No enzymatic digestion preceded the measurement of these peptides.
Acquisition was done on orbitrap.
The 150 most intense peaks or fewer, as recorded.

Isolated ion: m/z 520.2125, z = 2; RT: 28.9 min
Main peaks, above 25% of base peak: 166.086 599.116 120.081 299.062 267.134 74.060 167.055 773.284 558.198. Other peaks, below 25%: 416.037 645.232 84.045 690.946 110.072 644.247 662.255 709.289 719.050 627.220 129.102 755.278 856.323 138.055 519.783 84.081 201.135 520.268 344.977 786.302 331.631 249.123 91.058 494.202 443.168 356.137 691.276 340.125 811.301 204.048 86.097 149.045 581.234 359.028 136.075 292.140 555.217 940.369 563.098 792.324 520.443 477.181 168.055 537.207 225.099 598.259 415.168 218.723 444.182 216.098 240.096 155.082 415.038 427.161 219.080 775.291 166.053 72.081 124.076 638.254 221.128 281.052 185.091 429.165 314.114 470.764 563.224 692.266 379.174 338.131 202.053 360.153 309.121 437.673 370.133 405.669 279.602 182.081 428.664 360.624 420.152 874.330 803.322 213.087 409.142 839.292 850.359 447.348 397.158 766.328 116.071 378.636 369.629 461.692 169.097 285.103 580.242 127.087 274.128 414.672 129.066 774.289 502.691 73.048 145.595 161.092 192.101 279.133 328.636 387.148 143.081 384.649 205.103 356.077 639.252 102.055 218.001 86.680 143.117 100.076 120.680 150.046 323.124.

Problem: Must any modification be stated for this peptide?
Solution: Yes. To be listed: oxidation on M2.

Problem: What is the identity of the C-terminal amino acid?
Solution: That is phenylalanine (F).

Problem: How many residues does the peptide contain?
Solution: The peptide has 9 residues.

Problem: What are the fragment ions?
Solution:
y1: 166.086
y2: 267.134
b2: 219.080
b3: 356.137
b4: 443.168
b5: 558.198
b5²⁺: 279.602
b6: 645.232
b6²⁺: 323.124
b7: 773.284
b7²⁺: 387.148
b8: 874.330
b8²⁺: 437.673
y2-H2O: 249.123
y7-H2O: 803.322
b2-CH4SO: 155.082
b3-CH4SO: 292.140
b3-H2O: 338.131
b4-CH4SO: 379.174
b4-H2O²⁺: 213.087
b5-CH4SO: 494.202
b6-CH4SO: 581.234
b6-H2O: 627.220
b6-H2O²⁺: 314.114
b7-CH4SO: 709.289
b7-H2O: 755.278
b7-NH3²⁺: 378.636
b8-H2O: 856.323
b8-H2O²⁺: 428.664
b8-NH3²⁺: 429.165
int(HSD): 340.125
imm T: 74.060
imm Q-NH3: 84.045
imm H: 110.072
imm F: 120.081
b7 isotope: 774.289

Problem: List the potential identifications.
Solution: AM[+15.9949]HSDSQTF, near certain